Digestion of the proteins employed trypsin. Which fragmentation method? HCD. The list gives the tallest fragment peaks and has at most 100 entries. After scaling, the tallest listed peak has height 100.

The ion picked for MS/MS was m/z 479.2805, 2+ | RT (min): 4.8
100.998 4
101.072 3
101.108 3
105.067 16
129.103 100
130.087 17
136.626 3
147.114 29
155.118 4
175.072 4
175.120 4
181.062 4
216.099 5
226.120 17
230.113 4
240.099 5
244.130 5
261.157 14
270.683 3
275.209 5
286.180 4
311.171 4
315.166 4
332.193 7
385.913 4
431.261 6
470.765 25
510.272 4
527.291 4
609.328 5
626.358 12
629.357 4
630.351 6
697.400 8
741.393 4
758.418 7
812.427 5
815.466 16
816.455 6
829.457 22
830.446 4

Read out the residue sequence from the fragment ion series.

The precursor m/z of 479.2805 at charge 2+ translates to a neutral mass of 956.546 Da.

The y-ion series, read from the C-terminus, with a start of 19.018 (water plus a proton):
y1 147.114: +128.096 = K
y2 261.157: +114.043 = N
y3 332.193: +71.036 = A
y4 431.261: +99.068 = V
y6 630.351: +199.090 = possibly A + Q
y7 758.418: +128.067 = Q
y8 829.457: +71.039 = A
Step from the last y ion to MH+: 128.10 = K

From a start of one proton (1.007), the b ions read from the N-terminal end:
b? 527.291: +526.284 = a stretch of undetermined residues
b? 626.358: +99.067 = V
b? 697.400: +71.042 = A
Delta mass, final b ion to full peptide (MH+ minus water): 242.14 = possibly E + L/I, or K + N

What the steps support is KAQ[gap 199.090]VANK; they leave the rest open.

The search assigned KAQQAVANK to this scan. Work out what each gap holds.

199.090 = QA (calculated 199.096)
Calculated mass 956.540 Da; observed 956.546 Da.

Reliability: secure
Labelled peaks:
147.114 → y(1)
261.157 → y(2)
332.193 → y(3)
431.261 → y(4)
630.351 → y(6)
758.418 → y(7)
829.457 → y(8)
527.291 → b(5)
626.358 → b(6)
697.400 → b(7)
129.103 → y(1)-H2O
130.087 → y(1)-NH3
244.130 → y(2)-NH3
315.166 → y(3)-NH3
741.393 → y(7)-NH3
812.427 → y(8)-NH3
311.171 → b(3)-NH3
510.272 → b(5)-NH3
609.328 → b(6)-NH3
101.108 → a(1)
470.765 → precursor-NH3 2+
101.072 → Q immonium